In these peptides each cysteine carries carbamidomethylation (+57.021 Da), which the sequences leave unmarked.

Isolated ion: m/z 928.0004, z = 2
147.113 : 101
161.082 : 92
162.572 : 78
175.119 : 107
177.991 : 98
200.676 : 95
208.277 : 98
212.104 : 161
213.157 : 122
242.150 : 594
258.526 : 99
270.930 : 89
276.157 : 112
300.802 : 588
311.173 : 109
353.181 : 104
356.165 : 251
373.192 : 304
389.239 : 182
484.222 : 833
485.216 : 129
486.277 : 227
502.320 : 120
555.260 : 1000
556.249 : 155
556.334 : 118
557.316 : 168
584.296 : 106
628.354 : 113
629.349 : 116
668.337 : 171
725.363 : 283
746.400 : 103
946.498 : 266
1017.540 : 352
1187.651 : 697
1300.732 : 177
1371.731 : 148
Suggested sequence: [Glu->pyro-Glu]-EMLQALGLASIDELIEK
Chance of being right: 75%
Close rivals: n/a
Measured neutral mass: 1853.986 Da
Peak annotations: b(5) = 555.260 | b(4) = 484.222 | y(11) = 1187.651 | int LQ = 242.150 | y(9) = 1017.540 | int MLQ = 373.192 | b(7) = 725.363 | y(8) = 946.498 | b(3) = 356.165 | y(3) = 389.239 | y(12) = 1300.732 | b(6) = 668.337 | y(10)-NH3^2 = 557.316 | y(4) = 502.320 | y(2) = 276.157 | y(6) = 746.400 | y(1) = 147.113

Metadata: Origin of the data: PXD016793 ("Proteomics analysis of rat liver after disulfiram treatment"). The sample originates from Rattus norvegicus. Conditions of this sample: strain: Sprague-Dawley; material: liver; treatment: none (standard diet alone); dose: 0 mg/kg body weight; medium: standard diet; time: 12 weeks. The proteins had been digested by trypsin. Tandem mass spectra were obtained on Q Exactive by means of HCD fragmentation.